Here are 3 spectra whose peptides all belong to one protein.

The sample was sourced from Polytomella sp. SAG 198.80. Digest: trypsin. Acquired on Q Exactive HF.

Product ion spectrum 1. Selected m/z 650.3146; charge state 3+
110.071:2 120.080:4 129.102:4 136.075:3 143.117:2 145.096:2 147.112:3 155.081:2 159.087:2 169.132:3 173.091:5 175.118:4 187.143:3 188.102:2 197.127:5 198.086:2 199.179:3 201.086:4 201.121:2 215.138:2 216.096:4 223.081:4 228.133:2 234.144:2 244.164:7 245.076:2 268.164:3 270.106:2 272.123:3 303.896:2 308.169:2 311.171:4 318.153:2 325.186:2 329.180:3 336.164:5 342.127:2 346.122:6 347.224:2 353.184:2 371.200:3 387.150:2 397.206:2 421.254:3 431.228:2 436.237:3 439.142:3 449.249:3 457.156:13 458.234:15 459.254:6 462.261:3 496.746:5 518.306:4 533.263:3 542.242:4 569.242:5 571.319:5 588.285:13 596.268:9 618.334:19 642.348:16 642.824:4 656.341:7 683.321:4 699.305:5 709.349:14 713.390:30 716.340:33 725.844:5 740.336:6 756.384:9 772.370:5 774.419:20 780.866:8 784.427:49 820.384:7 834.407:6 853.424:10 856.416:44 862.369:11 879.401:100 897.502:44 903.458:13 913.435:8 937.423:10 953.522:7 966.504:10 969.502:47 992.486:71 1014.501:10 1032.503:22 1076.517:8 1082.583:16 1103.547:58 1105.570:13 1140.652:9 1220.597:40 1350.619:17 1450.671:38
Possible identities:
- EAAVQTEDLLYQEFHR, confident
Matched peaks: 110.07 [immonium H]; 120.08 [immonium F]; 136.08 [immonium Y]; 173.09 [a2]; 175.12 [y1]; 201.09 [b2]; 272.12 [b3]; 311.17 [int. VQT-18]; 329.18 [int. VQT]; 346.12 [int. TED]; 353.18 [b4-18]; 496.75 [y7(2+)]; 588.29 [y4]; 699.31 [y5-17]; 716.34 [y5]; 725.84 [y11(2+)]; 780.87 [y12-18(2+)]; 862.37 [y6-17]; 879.40 [y6]; 992.49 [y7]; 1105.57 [y8]; 1220.60 [y9]; 1450.67 [y11]

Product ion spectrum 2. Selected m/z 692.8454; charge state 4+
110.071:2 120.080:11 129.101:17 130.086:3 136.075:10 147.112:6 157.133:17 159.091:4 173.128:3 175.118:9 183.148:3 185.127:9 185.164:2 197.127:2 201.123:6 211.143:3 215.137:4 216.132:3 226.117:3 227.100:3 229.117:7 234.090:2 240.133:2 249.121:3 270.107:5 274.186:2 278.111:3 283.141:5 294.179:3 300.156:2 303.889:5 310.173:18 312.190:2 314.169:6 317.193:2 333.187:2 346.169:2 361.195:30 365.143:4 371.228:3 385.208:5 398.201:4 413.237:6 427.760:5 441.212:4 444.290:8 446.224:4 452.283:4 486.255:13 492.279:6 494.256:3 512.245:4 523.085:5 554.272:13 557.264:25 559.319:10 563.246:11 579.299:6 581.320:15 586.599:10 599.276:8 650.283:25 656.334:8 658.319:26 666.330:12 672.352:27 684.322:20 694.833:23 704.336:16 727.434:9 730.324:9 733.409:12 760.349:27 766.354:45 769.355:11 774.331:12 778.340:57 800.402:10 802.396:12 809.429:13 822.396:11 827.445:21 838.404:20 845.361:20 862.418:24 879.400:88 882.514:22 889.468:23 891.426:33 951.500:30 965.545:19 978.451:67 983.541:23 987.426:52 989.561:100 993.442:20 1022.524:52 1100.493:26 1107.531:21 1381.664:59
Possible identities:
- AIEVLKEIDPESESKLEQMSAMYK, confident
Matched peaks: 129.10 [y1-18]; 130.09 [y1-17]; 136.08 [immonium Y]; 147.11 [y1]; 157.13 [a2]; 185.13 [b2]; 310.17 [y2]; 314.17 [b3]; 371.23 [int. LKE]; 413.24 [b4]; 441.21 [y3]; 486.26 [int. KEID]; 512.25 [y4]; 586.60 [y15(3+)]; 599.28 [y5]; 658.32 [y11(2+)]; 730.32 [y6]; 766.35 [y13(2+)]; 879.40 [y15(2+)]; 987.43 [y8]; 993.44 [y17(2+)]; 1100.49 [y9]

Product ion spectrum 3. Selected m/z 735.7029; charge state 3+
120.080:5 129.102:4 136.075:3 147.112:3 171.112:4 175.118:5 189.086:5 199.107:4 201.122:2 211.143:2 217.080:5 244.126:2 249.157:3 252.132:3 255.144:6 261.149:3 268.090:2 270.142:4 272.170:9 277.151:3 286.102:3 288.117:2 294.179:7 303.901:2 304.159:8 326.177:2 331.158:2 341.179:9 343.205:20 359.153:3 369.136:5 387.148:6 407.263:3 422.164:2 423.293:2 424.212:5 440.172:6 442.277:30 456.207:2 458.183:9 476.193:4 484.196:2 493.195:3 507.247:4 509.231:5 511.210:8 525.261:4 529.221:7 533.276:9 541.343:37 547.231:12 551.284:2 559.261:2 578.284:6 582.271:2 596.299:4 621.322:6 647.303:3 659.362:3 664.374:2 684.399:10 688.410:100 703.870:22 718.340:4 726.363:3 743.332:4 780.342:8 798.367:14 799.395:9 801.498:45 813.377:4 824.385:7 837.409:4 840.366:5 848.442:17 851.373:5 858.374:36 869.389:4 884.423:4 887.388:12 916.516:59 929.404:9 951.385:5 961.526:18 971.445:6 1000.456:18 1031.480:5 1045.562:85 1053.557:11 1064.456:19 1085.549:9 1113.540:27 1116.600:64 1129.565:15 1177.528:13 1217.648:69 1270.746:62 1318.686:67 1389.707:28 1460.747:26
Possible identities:
- DTSTAAPTAATTAEDIFVVAPR, confident
Matched peaks: 120.08 [immonium F]; 171.11 [int. VA]; 175.12 [y1]; 189.09 [a2]; 199.11 [int. PT]; 217.08 [b2]; 244.13 [int. TAA]; 252.13 [int. APT-18]; 255.14 [y2-17]; 270.14 [int. APT]; 272.17 [y2]; 286.10 [b3-18]; 326.18 [y3-17]; 331.16 [int. STAA]; 341.18 [int. TAAP]; 343.21 [y3]; 387.15 [b4-18]; 442.28 [y4]; 458.18 [b5-18]; 476.19 [b5]; 529.22 [b6-18]; 541.34 [y5]; 547.23 [b6]; 688.41 [y6]; 798.37 [b9-18]; 801.50 [y7]; 869.39 [b10-18]; 916.52 [y8]; 1045.56 [y9]; 1116.60 [y10]; 1217.65 [y11]; 1318.69 [y12]; 1389.71 [y13]; 1460.75 [y14]

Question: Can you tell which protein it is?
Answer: Uncharacterized protein (PPAR00522_LOCUS15349, A0A7S0VA47, Polytomella parva).

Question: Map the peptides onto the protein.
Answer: DTSTAAPTAATTAEDIFVVAPR (219-240), AIEVLKEIDPESESKLEQMSAMYK (598-621), EAAVQTEDLLYQEFHR (739-754).

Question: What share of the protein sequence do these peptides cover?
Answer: 62 of 847 residues, which is 7%.